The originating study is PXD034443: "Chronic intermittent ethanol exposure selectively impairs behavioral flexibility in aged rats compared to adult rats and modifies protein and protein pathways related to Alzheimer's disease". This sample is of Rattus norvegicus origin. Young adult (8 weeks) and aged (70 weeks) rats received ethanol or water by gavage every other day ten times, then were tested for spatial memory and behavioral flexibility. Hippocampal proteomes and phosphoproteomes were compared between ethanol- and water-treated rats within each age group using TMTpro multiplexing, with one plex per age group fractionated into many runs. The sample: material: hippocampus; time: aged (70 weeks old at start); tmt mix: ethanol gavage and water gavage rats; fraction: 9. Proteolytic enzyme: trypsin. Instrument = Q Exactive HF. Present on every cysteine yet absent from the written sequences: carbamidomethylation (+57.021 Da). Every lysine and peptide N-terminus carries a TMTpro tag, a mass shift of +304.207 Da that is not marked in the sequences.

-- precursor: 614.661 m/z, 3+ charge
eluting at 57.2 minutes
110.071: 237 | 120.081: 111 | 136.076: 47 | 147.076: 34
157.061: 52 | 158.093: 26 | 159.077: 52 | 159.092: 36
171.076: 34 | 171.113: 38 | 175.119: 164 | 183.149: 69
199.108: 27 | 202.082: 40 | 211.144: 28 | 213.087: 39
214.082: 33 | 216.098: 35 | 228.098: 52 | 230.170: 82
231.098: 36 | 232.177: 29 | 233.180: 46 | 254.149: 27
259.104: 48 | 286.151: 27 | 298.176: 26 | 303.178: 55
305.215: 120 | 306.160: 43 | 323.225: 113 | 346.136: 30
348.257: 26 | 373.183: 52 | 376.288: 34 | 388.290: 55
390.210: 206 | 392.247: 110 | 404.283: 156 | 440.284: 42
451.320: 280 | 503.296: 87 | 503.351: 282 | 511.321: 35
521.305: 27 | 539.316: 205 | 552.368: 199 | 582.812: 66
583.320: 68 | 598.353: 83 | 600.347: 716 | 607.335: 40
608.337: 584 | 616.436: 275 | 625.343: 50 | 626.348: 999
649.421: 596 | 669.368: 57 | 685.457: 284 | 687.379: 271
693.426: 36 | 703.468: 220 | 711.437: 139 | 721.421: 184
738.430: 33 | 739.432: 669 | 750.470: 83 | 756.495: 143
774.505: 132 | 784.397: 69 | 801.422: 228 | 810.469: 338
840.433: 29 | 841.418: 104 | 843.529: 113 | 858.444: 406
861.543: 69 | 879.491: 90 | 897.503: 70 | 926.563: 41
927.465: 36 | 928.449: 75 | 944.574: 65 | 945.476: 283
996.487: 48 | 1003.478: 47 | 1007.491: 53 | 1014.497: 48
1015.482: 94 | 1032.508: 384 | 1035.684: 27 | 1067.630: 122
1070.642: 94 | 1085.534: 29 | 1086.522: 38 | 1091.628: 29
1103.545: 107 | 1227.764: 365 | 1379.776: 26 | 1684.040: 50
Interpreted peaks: 175.119 = y1 +R | 303.178 = y2 +Q | 390.210 = y3 +S | 503.296 = y4 +I | 600.347 = y5 +P | 687.379 = y6 +S | 801.422 = y7 +N | 858.444 = y8 +G | 945.476 = y9 +S | 1032.508 = y10 +S | 1103.545 = y11 +A | 392.247 = b1 +S | 539.316 = b2 +F | 626.348 = b3 +S | 739.432 = b4 +L | 810.469 = b5 +A | 897.503 = b6 +S | 158.093 = y1-NH3 | 286.151 = y2-NH3 | 373.183 = y3-NH3 | 583.320 = y5-NH3 | 669.368 = y6-H2O | 784.397 = y7-NH3 | 840.433 = y8-H2O | 841.418 = y8-NH3 | 927.465 = y9-H2O | 928.449 = y9-NH3 | 1014.497 = y10-H2O | 1015.482 = y10-NH3 | 1085.534 = y11-H2O | 1086.522 = y11-NH3 | 521.305 = b2-H2O | 608.337 = b3-H2O | 721.421 = b4-H2O | 879.491 = b6-H2O | 511.321 = a2 | 598.353 = a3 | 711.437 = a4 | 159.077 = int(AS) | 183.149 = int(PI-CO) | 202.082 = int(NS) | 211.144 = int(PI) | 216.098 = int(SQ) | 259.104 = int(SGN) | 298.176 = int(SPI) | 346.136 = int(SSGN) | 120.081 = immonium F | 305.215 = intact tag
Proposed peptide: SFSLASSGNSPISQR
Est. probability: 0.99
Next best: n/a
Modified residues: only the fixed ones
Theoretical neutral mass: 1840.9604 Da
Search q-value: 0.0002
Taxon: Rattus norvegicus
Stretches of unproven order: none